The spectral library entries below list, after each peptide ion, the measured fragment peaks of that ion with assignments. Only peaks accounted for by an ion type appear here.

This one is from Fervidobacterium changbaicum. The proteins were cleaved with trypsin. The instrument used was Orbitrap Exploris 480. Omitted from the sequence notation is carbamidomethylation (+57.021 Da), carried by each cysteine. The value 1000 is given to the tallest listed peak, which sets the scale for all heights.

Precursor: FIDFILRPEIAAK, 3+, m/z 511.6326
(120.081,1000) "F immonium"
(129.102,198) "y1-H2O"
(130.086,159) "y1-NH3"
(147.112,260) "y1"
(218.150,96) "y2"
(233.164,402) "a2"
(235.107,82) "DF-CO internal"
(263.101,79) "DF internal"
(289.187,81) "y3"
(376.185,75) "b3"
(636.869,323) "y11++"
(693.404,100) "y12++"
(984.555,83) "b8-H2O"
(985.542,91) "b8-NH3"
Certainty: secure, 99%

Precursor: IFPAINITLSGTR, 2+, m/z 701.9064
(120.081,742) "F immonium"
(141.102,225) "PA-CO internal"
(169.097,803) "PA internal"
(173.128,141) "LS-CO internal"
(175.119,272) "y1"
(201.124,264) "LS internal"
(228.133,115) "IN internal"
(233.164,512) "a2"
(245.128,84) "FP internal"
(261.159,127) "b2"
(282.181,288) "PAI internal"
(396.220,178) "PAIN internal"
(420.217,119) "y4"
(533.303,186) "y5"
(563.317,104) "y11-NH3++"
(571.827,295) "y11++"
(634.349,590) "y6"
(747.439,251) "y7"
(861.475,1000) "y8"
(974.554,507) "y9"
(1045.600,244) "y10"
(1142.652,988) "y11"
Certainty: secure, 99%

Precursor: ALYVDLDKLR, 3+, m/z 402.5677
(136.076,1000) "Y immonium"
(157.133,657) "a2"
(175.119,190) "y1"
(185.128,115) "b2"
(187.108,25) "VD-CO internal"
(201.123,55) "DL-CO internal"
(215.103,32) "VD internal"
(229.119,23) "DL internal"
(235.144,535) "YV-CO internal"
(249.159,90) "LY-CO internal"
(263.140,93) "YV internal"
(277.156,28) "LY internal"
(288.202,60) "y2"
(322.710,49) "y5++"
(378.166,61) "YVD internal"
(380.220,108) "y6++"
(416.296,150) "y3"
(429.756,111) "y7++"
(511.284,65) "y8++"
(531.325,136) "y4"
(644.411,194) "y5"
(742.408,53) "y6-NH3"
(759.435,801) "y6"
(858.510,182) "y7"
Certainty: secure, 99%

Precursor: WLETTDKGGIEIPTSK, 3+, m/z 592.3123
(129.102,779) "y1-H2O"
(130.086,198) "y1-NH3"
(147.113,333) "y1"
(159.091,774) "W immonium"
(234.145,195) "y2"
(272.174,881) "a2"
(414.236,146) "y4-H2O"
(432.245,1000) "y4"
(673.856,223) "y13++"
(674.364,304) "y6"
(729.382,139) "y14-H2O++"
(738.379,236) "y14++"
(794.923,206) "y15++"
(901.501,317) "y9"
Certainty: secure, 99%

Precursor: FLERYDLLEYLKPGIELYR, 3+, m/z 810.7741
(120.081,68) "F immonium"
(136.075,318) "Y immonium"
(175.119,75) "y1"
(242.186,67) "LK internal"
(243.132,19) "LE internal"
(397.205,21) "PGIE internal"
(424.236,56) "y7++"
(451.266,53) "y3"
(479.763,20) "y8-NH3++"
(488.284,83) "y8++"
(544.823,20) "y9++"
(580.309,18) "y4"
(590.299,41) "b9++"
(750.417,86) "y6"
(824.396,61) "b6"
(830.451,45) "y7-NH3"
(847.466,1000) "y7"
(937.470,91) "b7"
(975.563,133) "y8"
(1050.557,98) "b8"
(1088.648,51) "y9"
(1151.610,40) "a9"
(1179.602,285) "b9"
(1251.704,33) "y10"
(1342.669,184) "b10"
(1380.756,41) "y11"
(1427.750,107) "a11"
(1455.738,167) "b11"
Certainty: secure, 99%